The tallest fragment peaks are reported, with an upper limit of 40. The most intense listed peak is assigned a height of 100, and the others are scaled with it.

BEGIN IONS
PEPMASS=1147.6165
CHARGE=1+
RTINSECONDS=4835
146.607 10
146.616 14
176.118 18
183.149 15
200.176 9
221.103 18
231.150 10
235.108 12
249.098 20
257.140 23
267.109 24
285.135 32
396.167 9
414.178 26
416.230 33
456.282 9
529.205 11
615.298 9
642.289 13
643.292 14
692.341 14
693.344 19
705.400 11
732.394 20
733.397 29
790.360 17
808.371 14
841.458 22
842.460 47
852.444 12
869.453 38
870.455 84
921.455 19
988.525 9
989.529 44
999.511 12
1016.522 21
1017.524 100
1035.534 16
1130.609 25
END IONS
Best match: KVLDFEHFL (99%)
Cleavages seen: 4 of 8 | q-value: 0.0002 | Protein's organism: Homo sapiens
Fragment assignments:
  869.45 b7
  416.23 y3
  841.46 a7
  1016.52 b8
  732.39 b6
  692.34 y5
  200.18 a2
  456.28 b4
  988.53 a8

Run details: Sample species: Homo sapiens. The sample: run type: fraction series; strain: SK-N-MC expressing HLA-A*02:01; material: cells; health: Ewing sarcoma; treatment: interferon gamma; dose: 100 IU/mL; time: 24 h; extract: HLA class I peptides (bb7.2 immunoprecipitation); fraction: 3. Keep in mind that nobody digested this sample with a protease before measuring it. The peptide ions were fragmented by HCD; the mass spectrometer was Orbitrap Fusion.